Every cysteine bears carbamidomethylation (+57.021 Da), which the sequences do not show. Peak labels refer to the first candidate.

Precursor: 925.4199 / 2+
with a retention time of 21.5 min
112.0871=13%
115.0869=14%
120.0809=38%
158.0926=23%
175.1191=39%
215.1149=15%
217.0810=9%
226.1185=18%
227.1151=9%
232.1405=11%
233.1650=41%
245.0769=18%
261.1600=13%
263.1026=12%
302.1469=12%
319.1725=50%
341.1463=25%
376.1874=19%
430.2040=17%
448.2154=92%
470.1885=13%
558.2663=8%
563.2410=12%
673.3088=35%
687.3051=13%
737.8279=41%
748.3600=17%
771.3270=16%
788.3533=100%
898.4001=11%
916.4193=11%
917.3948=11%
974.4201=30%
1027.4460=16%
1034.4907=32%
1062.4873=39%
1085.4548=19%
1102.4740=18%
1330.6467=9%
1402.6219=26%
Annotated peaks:
* 175.1191 = y1 +R
* 232.1405 = y2 +G
* 319.1725 = y3 +S
* 448.2154 = y4 +E
* 563.2410 = y5 +D
* 788.3533 = y7 +PQ
* 917.3948 = y8 +E
* 974.4201 = y9 +G
* 1102.4740 = y10 +Q
* 673.3088 = y12++ +SR
* 737.8279 = y13++ +E
* 261.1600 = b2 +LF
* 376.1874 = b3 +D
* 748.3600 = b6 +ESR
* 1062.4873 = b9 +QGE
* 1402.6219 = b12 +PQD
* 158.0926 = y1-NH3
* 215.1149 = y2-NH3
* 302.1469 = y3-NH3
* 430.2040 = y4-H2O
* 771.3270 = y7-NH3
* 1085.4548 = y10-NH3
* 233.1650 = a2
* 1034.4907 = a9
* 916.4193 = parent-H2O++
* 217.0810 = int(ES)
* 226.1185 = int(PQ)
* 245.0769 = int(DE)
* 263.1026 = int(FD)
* 341.1463 = int(PQD)
* 470.1885 = int(EPQD)
* 112.0871 = imm R-NH3
* 120.0809 = imm F
Suggested sequence: LFDESRQGEPQDESGR (99%)
Modified residues: none
Precursor mass error: +0.8 ppm
Explained intensity: 92%
Backbone bonds with an ion: 12 of 15
Neutral mass: 1848.825 Da
Residues the ladder does not order: L1-F2, S5-R6, P10-Q11

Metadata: Sample details: run type: standard. Fragmentation | HCD. Source: synthetic peptides.